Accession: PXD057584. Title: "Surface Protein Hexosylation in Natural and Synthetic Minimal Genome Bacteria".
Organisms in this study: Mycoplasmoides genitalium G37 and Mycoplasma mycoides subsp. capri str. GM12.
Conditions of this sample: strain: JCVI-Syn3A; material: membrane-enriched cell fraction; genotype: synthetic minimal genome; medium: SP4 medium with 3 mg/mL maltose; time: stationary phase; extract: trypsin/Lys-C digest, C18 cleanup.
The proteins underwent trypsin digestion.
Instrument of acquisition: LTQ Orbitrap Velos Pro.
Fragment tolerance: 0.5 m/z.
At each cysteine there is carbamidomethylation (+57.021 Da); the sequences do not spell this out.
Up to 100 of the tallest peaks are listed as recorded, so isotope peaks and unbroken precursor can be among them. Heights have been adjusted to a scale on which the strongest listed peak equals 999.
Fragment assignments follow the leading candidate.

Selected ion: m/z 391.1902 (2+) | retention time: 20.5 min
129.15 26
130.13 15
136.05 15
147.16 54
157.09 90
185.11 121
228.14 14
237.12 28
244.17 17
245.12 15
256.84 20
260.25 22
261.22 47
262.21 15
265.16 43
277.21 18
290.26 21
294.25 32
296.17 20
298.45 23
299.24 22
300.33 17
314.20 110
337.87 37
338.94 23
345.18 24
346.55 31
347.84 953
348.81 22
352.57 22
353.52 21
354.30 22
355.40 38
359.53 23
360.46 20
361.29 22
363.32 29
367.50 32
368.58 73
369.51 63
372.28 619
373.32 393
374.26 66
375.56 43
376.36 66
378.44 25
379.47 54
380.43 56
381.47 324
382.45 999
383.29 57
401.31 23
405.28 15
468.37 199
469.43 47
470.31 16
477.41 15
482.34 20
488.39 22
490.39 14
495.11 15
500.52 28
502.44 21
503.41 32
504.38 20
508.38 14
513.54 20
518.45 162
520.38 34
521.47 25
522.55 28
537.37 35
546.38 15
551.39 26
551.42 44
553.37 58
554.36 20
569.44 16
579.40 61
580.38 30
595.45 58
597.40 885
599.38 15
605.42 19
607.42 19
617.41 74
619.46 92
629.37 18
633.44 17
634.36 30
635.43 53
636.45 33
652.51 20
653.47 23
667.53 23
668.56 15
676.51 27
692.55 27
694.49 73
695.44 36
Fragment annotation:
- 129.15: y1-18
- 147.16: y1
- 157.09: a2
- 185.11: b2
- 294.25: y2
- 314.20: b3
- 347.84: y6^2+
- 363.32: y3-18
- 381.47: y3
- 382.45: precursor-18^2+
- 401.31: b4
- 468.37: y4
- 469.43: y4 isotope
- 488.39: b5
- 579.40: y5-18
- 597.40: y5
- 617.41: b6-18
- 635.43: b6
- 694.49: y6
- 695.44: y6 isotope
Top hit: SPESSFK
Assignment confidence: secure, 99%
Modified residues: none; Elemental formula: C34H52N8O13; Mass error: +0.6 ppm; Explained intensity: 55%; Cleavages seen: 6 of 6; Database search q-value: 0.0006; Protein: Export membrane family protein (TS59_0520, A0AAE2EIW3); Measured neutral mass: 780.366 Da; Order not fixed by the main ion series: none